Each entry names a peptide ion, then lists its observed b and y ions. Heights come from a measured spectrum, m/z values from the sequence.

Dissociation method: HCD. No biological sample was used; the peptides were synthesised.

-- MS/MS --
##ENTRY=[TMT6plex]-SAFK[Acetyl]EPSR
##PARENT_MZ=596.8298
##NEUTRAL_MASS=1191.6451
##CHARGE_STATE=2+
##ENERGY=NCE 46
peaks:
359.204;999 y3
175.119;769 y1
388.239;460 b2
317.202;360 b1
535.308;350 b3
705.413;290 b4
834.456;180 b5
488.246;60 y4
658.352;60 y5
876.457;60 y7
262.151;50 y2
805.420;50 y6
353.210;30 b4²⁺

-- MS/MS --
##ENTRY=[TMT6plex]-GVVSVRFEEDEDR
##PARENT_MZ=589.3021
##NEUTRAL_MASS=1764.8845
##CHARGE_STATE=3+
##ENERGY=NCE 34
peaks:
175.119;999 y1
290.146;699 y2
674.359;589 b10²⁺
419.188;430 y3
796.394;400 b12²⁺
738.880;250 b11²⁺
414.269;230 b6²⁺
572.361;200 b4
485.328;150 b3
386.260;140 b2
552.324;140 b8²⁺
616.845;110 b9²⁺
663.258;100 y5
534.215;90 y4
939.369;90 y7
287.192;50 b1
792.301;50 y6
671.429;40 b5
487.803;20 b7²⁺
548.239;20 y8²⁺
597.773;20 y9²⁺
690.823;20 y11²⁺
470.188;10 y7²⁺
740.357;10 y12²⁺

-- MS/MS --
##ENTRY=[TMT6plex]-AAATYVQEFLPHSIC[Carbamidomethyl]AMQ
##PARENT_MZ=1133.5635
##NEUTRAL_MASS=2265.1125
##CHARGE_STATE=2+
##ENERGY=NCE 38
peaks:
707.393;999 b5
806.461;949 b6
1063.562;919 b8
1210.631;699 b9
544.329;539 b4
1323.715;529 b10
934.520;470 b7
372.244;380 b2
443.282;330 b3
301.207;320 b1
943.412;320 y8
779.417;200 b12²⁺
822.933;140 b13²⁺
846.360;110 y7
959.490;110 b15²⁺
278.117;100 y2
147.076;80 y1
509.185;40 y4